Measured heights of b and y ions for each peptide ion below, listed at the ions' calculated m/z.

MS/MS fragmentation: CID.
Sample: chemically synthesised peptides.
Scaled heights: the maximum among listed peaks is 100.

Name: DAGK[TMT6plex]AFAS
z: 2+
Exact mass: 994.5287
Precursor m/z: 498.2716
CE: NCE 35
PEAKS
177.09 | 3 [y2] / 324.16 | 3 [y3] / 336.70 | 1 [b5++]
376.73 | 1 [y5++] / 395.19 | 2 [y4] / 405.24 | 5 [y6++]
410.23 | 34 [b6++] / 440.76 | 3 [y7++] / 445.75 | 100 [b7++]
601.35 | 5 [b4] / 672.39 | 8 [b5] / 819.46 | 8 [b6]

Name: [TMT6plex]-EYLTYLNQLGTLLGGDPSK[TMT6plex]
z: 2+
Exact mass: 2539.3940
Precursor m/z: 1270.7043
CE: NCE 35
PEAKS
359.21 | 1 [b1] / 376.28 | 6 [y1] / 463.31 | 2 [y2]
522.28 | 7 [b2] / 558.83 | 6 [y9++] / 560.36 | 100 [y3]
635.36 | 8 [b3] / 675.39 | 3 [y4] / 707.91 | 1 [y12++]
732.41 | 5 [y5] / 736.41 | 12 [b4] / 789.43 | 20 [y6]
899.47 | 15 [b5] / 902.51 | 17 [y7] / 903.00 | 4 [y15++]
1012.56 | 20 [b6] / 1015.60 | 9 [y8] / 1116.65 | 7 [y9]
1126.60 | 13 [b7] / 1173.67 | 26 [y10] / 1254.66 | 14 [b8]
1286.75 | 9 [y11] / 1367.74 | 27 [b9] / 1414.81 | 4 [y12]
1424.76 | 9 [b10] / 1525.81 | 9 [b11] / 1528.85 | 16 [y13]
1638.89 | 10 [b12] / 1641.94 | 13 [y14] / 1751.98 | 21 [b13]
1805.00 | 7 [y15] / 1809.00 | 6 [b14] / 1866.02 | 2 [b15]
1906.05 | 6 [y16] / 1981.05 | 67 [b16]

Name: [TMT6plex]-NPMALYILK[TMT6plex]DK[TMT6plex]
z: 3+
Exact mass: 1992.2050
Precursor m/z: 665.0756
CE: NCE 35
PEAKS
344.21 | 26 [b1] / 376.28 | 44 [y1] / 424.78 | 5 [y3++]
441.27 | 2 [b2] / 481.33 | 11 [y4++] / 491.30 | 12 [y2]
537.87 | 10 [y5++] / 572.31 | 7 [b3] / 619.40 | 18 [y6++]
643.34 | 34 [b4] / 675.94 | 6 [y7++] / 711.46 | 11 [y8++]
751.96 | 11 [b9++] / 756.43 | 16 [b5] / 776.98 | 4 [y9++]
809.48 | 82 [b10++] / 825.51 | 89 [y10++] / 848.56 | 12 [y3]
919.49 | 100 [b6] / 961.64 | 11 [y4] / 1032.57 | 6 [b7]
1074.73 | 6 [y5] / 1145.66 | 3 [b8] / 1237.79 | 4 [y6]
1421.91 | 1 [y8]

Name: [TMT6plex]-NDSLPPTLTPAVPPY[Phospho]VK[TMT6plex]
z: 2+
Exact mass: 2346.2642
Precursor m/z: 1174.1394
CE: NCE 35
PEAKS
376.28 | 2 [y1] / 459.24 | 7 [b2] / 546.27 | 5 [b3]
640.85 | 3 [y9++] / 659.36 | 20 [b4] / 756.41 | 2 [b5]
815.43 | 5 [y4] / 844.96 | 1 [y13++] / 912.48 | 100 [y5]
954.51 | 2 [b7] / 1011.55 | 6 [y6] / 1067.59 | 9 [b8]
1082.58 | 4 [y7] / 1179.64 | 2 [y8] / 1280.69 | 4 [y9]
1336.73 | 5 [b11] / 1435.80 | 60 [b12] / 1494.82 | 1 [y11]
1591.87 | 2 [y12] / 1688.92 | 14 [y13] / 1889.04 | 2 [y15]
1972.00 | 1 [b16]

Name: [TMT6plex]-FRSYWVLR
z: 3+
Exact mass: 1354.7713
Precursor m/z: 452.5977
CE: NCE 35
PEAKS
175.12 | 28 [y1] / 267.17 | 26 [b2++] / 287.18 | 3 [y4++]
288.20 | 16 [y2] / 310.69 | 10 [b3++] / 368.71 | 1 [y5++]
377.24 | 5 [b1] / 387.27 | 42 [y3] / 392.22 | 6 [b4++]
485.26 | 26 [b5++] / 490.28 | 3 [y7++] / 534.80 | 100 [b6++]
573.35 | 46 [y4] / 591.34 | 99 [b7++] / 736.41 | 9 [y5]
823.45 | 10 [y6] / 969.51 | 3 [b5] / 1068.58 | 6 [b6]

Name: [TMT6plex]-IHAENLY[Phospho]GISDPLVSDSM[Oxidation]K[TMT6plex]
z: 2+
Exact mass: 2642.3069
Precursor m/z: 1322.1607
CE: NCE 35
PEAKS
376.28 | 4 [y1] / 480.31 | 5 [b2] / 523.31 | 2 [y2]
551.35 | 4 [b3] / 610.34 | 14 [y3] / 618.82 | 1 [y9++]
660.83 | 1 [b9++] / 662.34 | 1 [y10++] / 680.39 | 8 [b4]
704.35 | 2 [b10++] / 725.37 | 2 [y4] / 761.86 | 1 [b11++]
794.44 | 13 [b5] / 812.40 | 11 [y5] / 868.90 | 1 [y13++]
907.52 | 9 [b6] / 911.47 | 4 [y6] / 925.45 | 1 [y14++]
1017.49 | 1 [b16++] / 1024.55 | 3 [y7] / 1046.99 | 2 [y16++]
1061.01 | 1 [b17++] / 1082.51 | 7 [y17++] / 1121.61 | 100 [y8]
1134.53 | 2 [b18++] / 1150.55 | 14 [b7] / 1207.57 | 9 [b8]
1236.63 | 6 [y9] / 1407.69 | 5 [b10] / 1436.75 | 3 [y11]
1493.77 | 4 [y12] / 1522.71 | 76 [b11] / 1732.85 | 3 [b13]
1736.80 | 2 [y13] / 1831.92 | 6 [b14] / 1849.89 | 3 [y14]
1963.93 | 2 [y15]